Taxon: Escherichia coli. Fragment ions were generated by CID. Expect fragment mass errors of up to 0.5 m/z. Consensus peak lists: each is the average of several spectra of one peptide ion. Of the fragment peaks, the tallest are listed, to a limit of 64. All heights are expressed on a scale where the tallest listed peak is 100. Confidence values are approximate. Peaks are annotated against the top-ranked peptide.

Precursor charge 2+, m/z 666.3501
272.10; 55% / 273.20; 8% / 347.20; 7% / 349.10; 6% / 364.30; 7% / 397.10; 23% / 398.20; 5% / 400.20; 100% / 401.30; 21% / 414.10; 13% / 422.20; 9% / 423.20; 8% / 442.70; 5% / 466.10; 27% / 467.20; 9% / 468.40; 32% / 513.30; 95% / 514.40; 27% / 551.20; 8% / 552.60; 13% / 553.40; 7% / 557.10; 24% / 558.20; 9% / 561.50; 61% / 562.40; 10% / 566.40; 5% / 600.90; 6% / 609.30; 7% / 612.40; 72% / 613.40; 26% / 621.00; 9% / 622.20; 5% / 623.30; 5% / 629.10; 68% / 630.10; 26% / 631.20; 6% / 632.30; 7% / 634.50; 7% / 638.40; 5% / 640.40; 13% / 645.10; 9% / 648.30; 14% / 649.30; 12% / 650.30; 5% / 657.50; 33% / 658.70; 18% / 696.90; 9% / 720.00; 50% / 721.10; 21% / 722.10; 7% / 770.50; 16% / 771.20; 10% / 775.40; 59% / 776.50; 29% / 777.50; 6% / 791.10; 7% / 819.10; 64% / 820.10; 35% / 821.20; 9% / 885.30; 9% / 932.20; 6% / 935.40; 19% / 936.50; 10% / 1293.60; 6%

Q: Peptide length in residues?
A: The peptide is 10 residues long.

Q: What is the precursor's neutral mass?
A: In daltons, 1330.686, from (m/z − 1.00728) × 2.

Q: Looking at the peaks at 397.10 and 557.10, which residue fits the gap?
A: Observed difference: 160.00. Matching residue: cysteine (C) with carbamidomethylation. Residue mass: 160.03.

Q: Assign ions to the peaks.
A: y2 +PR 272.10; y3 +K 400.20; y4 +I 513.30; y5 +V 612.40; y6 +Y 775.40; y7 +C(+57.02) 935.40; y7++ 468.40; y8++ +W 561.50; b3 +Q(-17.03)VW 397.10; b4 +C(+57.02) 557.10; prec-H2O++ 657.50; b3 isotope 398.20; y3 isotope 401.30; y4 isotope 514.40; b4 isotope 558.20; y5 isotope 613.40; y6 isotope 776.50; y7 isotope 936.50

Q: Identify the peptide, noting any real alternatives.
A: Q(-17.03)VWC(+57.02)YVIKPR, almost certain, 99%

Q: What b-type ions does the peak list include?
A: b3 and b4.